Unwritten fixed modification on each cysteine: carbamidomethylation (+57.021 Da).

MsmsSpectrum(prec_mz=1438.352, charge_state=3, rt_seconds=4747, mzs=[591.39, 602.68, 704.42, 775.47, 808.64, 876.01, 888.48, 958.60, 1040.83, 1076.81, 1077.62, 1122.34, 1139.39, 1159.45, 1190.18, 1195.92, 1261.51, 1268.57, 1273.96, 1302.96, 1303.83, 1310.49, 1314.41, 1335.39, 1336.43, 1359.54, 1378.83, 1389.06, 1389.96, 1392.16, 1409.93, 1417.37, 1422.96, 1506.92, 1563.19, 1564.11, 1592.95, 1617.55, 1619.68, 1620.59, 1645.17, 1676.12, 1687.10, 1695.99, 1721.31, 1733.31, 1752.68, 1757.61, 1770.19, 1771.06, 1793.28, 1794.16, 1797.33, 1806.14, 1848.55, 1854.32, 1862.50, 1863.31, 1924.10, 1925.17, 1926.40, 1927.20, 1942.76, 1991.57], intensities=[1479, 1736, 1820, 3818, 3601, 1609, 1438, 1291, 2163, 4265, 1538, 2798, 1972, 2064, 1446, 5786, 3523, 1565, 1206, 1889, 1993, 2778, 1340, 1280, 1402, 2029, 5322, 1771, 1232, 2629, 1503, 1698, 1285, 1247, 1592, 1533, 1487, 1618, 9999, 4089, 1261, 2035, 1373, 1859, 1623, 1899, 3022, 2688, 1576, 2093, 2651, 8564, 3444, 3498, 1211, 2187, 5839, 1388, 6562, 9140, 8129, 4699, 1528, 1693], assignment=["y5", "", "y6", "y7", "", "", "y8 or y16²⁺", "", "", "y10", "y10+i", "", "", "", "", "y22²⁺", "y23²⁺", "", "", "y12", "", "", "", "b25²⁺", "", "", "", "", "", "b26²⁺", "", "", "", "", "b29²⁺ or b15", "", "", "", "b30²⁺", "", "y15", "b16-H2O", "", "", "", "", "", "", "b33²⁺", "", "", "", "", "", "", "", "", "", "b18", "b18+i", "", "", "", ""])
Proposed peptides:
- TTDVTGIIHLPEGVEMVMPGDN(+0.98)TEMNVELISTIAIEEGTR (toss-up, 60%)
- TTDVTGIIHLPEGVEMVMPGDNTEMN(+0.98)VELISTIAIEEGTR (long shot, 20%)
The fragments leave the site open.
Measured neutral mass: 4312.034 Da

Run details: The sample was prepared from Bacillus subtilis subsp. subtilis str. 168. Conditions of this sample: strain: 168 trp+; material: cells (intracellular proteins); extract: Arg-C digest; method: LTQ Orbitrap Elite, CID. How were the ions fragmented? By CID. Fragment m/z values are accurate only to about 0.5.